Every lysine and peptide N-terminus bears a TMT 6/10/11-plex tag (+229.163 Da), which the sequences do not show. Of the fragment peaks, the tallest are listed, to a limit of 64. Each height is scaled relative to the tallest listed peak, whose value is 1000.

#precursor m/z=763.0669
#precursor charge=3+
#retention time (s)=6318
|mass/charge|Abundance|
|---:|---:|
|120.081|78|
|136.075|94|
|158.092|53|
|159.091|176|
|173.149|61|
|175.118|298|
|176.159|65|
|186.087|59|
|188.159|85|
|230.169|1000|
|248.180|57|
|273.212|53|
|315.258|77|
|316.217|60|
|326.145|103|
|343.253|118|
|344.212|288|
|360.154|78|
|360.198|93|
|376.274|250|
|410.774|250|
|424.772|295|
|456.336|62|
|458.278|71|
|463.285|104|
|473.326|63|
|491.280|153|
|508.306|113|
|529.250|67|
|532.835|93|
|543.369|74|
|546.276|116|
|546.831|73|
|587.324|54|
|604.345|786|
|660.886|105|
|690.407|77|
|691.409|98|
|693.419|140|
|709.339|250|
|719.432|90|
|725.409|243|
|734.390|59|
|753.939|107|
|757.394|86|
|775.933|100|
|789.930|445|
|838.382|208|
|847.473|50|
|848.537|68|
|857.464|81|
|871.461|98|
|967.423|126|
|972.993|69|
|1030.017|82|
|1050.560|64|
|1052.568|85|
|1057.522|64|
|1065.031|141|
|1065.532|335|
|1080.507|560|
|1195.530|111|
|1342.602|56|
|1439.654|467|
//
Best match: NFKPFDLEEYWGQR (99%)
PTMs: only the fixed ones
Calculated mass: 2286.1839 Da
Matched intensity: 67%
Bonds covered: 12 of 13
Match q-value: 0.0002
What each peak is: 230.169 (whole tag), 604.345 (b6^2), 1080.507 (y8), 1439.654 (y11), 789.930 (b9^2), 175.118 (y1), 424.772 (b3^2), 344.212 (b1), 709.339 (y5), 725.409 (b8^2), 838.382 (y6), 159.091 (immonium W), 491.280 (b2), 967.423 (y7), 546.276 (y4), 1195.530 (y9), 660.886 (b7^2), 463.285 (a2), 871.461 (b10^2), 136.075 (immonium Y), 360.198 (y3), 757.394 (p-NH3^3), 360.154 (internal PFD), 120.081 (immonium F), 546.831 (b5^2), 848.537 (b3), 529.250 (y4-NH3), 316.217 (a1), 186.087 (internal GQ), 1342.602 (y10), 158.092 (y1-NH3)

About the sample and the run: Species sampled: Drosophila melanogaster. Experimental condition: run type: fraction series; strain: w1118; material: thorax (skeletal muscle), male; mixed conditions: age 1 week and 8 weeks; fraction: 5. Protease: trypsin. MS instrument: Orbitrap Fusion | fragmentation: HCD.